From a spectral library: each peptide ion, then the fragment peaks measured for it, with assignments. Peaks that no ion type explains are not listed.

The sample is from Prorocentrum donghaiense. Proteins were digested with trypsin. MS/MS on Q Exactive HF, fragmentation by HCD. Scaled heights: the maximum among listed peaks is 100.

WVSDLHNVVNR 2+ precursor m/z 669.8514
110.071 26 H immonium
159.091 47 W immonium
175.119 36 y1
258.160 100 a2
286.155 22 b2
289.161 8 y2
388.231 14 y3
487.298 14 y4
488.213 8 b4
601.342 40 y5
738.397 42 y6
851.484 26 y7
966.510 10 y8
1053.542 80 y9
ID confidence: 99%

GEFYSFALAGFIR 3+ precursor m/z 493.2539
102.055 10 E immonium
120.081 100 F immonium
129.066 2 int AG
136.075 26 Y immonium
157.133 6 int AL-CO
159.076 21 a2
175.118 23 y1
177.101 4 int GF-CO
185.128 5 int AL
187.071 15 b2
205.096 2 int GF
207.112 44 int SF-CO
219.112 2 int FA
235.107 12 int SF
271.176 10 y2-NH3
276.133 4 int AGF
288.202 6 y2
306.144 6 a3
334.139 7 b3
380.159 6 int FYS-H2O
398.171 2 int FYS
435.270 7 y3
563.329 48 y5
676.411 16 y6
747.448 8 y7
894.520 2 y8
981.542 10 y9
ID confidence: 99%

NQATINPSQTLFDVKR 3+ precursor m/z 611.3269
101.071 43 Q immonium
120.081 29 F immonium
155.080 25 int AT-H2O
157.097 22 int PS-CO
173.091 27 int AT
175.118 70 y1
185.092 18 int PS
187.143 52 int TI-CO
212.102 21 int NP
215.138 19 int TI
226.082 80 b2-NH3
228.133 30 int IN
243.108 100 b2
314.144 43 b3
329.180 19 int TIN
402.282 43 y3
517.310 26 y4
595.827 17 y10^2
664.375 67 y5
777.459 39 y6
878.507 72 y7
1006.559 34 y8
1093.587 20 y9
1190.649 73 y10
1304.691 25 y11
ID confidence: 99%